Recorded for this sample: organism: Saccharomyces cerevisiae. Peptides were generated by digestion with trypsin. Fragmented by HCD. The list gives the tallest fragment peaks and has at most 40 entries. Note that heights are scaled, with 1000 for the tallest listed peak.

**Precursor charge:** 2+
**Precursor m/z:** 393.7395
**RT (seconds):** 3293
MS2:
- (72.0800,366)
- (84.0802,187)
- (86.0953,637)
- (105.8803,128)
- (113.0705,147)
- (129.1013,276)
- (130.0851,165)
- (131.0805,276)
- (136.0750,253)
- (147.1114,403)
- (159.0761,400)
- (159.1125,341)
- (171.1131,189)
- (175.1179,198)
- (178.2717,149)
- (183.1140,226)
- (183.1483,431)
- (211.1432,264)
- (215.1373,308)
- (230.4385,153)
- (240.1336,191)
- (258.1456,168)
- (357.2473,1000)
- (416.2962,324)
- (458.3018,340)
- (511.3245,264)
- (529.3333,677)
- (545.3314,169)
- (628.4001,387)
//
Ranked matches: {"ASVATPLK": 0.99}
Monoisotopic mass: 785.4647 Da | Precursor error: -0.3 ppm | Bond coverage: 5 of 7 | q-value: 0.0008 | Precursor neutral mass: 785.464 Da | Residues the ladder does not order: A1-S2, P6-L7
Fragment annotation: {"147.1114": "y1", "357.2473": "y3", "458.3018": "y4", "529.3333": "y5", "628.4001": "y6", "159.0761": "b2", "258.1456": "b3", "129.1013": "y1-H2O", "130.0851": "y1-NH3", "511.3245": "y5-H2O", "240.1336": "b3-H2O", "131.0805": "a2", "171.1131": "internal VA", "183.1483": "internal PL-CO", "211.1432": "internal PL", "72.0800": "imm V", "84.0802": "imm K-NH3", "86.0953": "imm L/I"}